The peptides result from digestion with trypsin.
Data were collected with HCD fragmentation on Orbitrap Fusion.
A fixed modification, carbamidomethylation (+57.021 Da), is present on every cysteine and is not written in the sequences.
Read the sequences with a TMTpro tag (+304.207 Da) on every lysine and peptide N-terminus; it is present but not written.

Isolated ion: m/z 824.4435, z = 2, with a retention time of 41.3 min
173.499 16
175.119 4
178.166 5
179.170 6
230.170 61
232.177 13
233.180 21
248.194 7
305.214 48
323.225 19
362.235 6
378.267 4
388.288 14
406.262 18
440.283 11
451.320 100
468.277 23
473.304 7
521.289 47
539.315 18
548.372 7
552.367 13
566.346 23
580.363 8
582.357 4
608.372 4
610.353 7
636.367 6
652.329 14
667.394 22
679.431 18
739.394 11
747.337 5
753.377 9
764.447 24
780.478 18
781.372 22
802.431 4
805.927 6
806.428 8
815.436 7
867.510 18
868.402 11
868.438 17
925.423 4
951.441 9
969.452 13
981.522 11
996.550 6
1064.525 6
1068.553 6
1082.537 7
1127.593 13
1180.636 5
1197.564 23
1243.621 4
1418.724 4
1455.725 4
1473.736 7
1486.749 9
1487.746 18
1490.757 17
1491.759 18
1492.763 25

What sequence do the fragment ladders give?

The precursor appears at m/z 824.4435 with charge 2+; its neutral mass is 1646.872 Da.

Here is the y series, read from the C-terminus and starting from water plus a proton (19.018):
y1 451.320: +432.302 = K(+304.21)
y2 566.346: +115.026 = D
y3 679.431: +113.085 = L/I
y4 780.478: +101.047 = T
y5 867.510: +87.032 = S
y6 996.550: +129.040 = E
y7 1127.593: +131.043 = M
Gap from the last y ion to MH+: 520.29 = tentatively D + T, or E + S, after taking off the terminal +304.21, order unknown

The b series is read from the N-terminus and starts from a proton (1.007):
b1 406.262: +405.255 = T with the terminal +304.21
b2 521.289: +115.027 = D
b3 652.329: +131.040 = M
b4 781.372: +129.043 = E
b5 868.402: +87.030 = S
b6 969.452: +101.050 = T
b7 1082.537: +113.085 = L/I
b8 1197.564: +115.027 = D
From the last b ion up to MH+ less water: 432.31 = K(+304.21)

Match: TDMESTLDK, calculated mass 1646.868 Da. The mass differences alone cannot distinguish L from I.

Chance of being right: 99%
Fragment matches: 305.214: tag ion | 378.267: a1 | 406.262: b1 | 451.320: y1 | 521.289: b2 | 566.346: y2 | 652.329: b3 | 679.431: y3 | 753.377: a4 | 780.478: y4 | 781.372: b4 | 815.436: p-H2O++ | 867.510: y5 | 868.402: b5 | 951.441: b6-H2O | 969.452: b6 | 996.550: y6 | 1064.525: b7-H2O | 1082.537: b7 | 1127.593: y7 | 1197.564: b8